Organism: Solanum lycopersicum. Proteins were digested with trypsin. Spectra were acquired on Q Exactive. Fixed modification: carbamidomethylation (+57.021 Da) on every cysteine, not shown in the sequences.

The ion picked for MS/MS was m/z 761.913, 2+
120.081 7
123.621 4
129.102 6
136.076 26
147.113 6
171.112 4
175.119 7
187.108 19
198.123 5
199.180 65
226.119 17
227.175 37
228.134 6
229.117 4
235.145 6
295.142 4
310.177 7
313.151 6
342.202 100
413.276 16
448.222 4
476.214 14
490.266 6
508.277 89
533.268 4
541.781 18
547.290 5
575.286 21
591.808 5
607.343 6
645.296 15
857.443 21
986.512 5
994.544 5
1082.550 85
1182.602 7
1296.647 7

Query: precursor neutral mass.
It is 1521.811 Da, since (m/z − 1.00728) × 2 gives that value.

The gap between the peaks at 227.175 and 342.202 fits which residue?
Gap: 115.027 | Match: aspartate (D) | Residue mass: 115.027

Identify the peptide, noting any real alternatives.
LIDVPQSYVPTYK
Reliability: very strong

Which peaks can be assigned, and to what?
y1-H2O at 129.102, Y immonium at 136.076, y1 at 147.113, PQ-CO internal at 198.123, a2 at 199.180, PQ internal at 226.119, b2 at 227.175, ID internal at 229.117, PQS-H2O internal at 295.142, y2 at 310.177, PQS internal at 313.151, b3 at 342.202, PQSY internal at 476.214, y4-H2O at 490.266, y4 at 508.277, y9-NH3++ at 533.268, y9++ at 541.781, PQSYV internal at 575.286, y5 at 607.343, y7 at 857.443, y9 at 1082.550, y11 at 1296.647

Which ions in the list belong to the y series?
y1, y2, y4, y5, y7, y9 and y11.

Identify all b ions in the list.
b2 and b3.

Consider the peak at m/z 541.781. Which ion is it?
m/z: 541.781 | Ion: y9++ | Description: the last 9 residues (PQSYVPTYK), charge 2+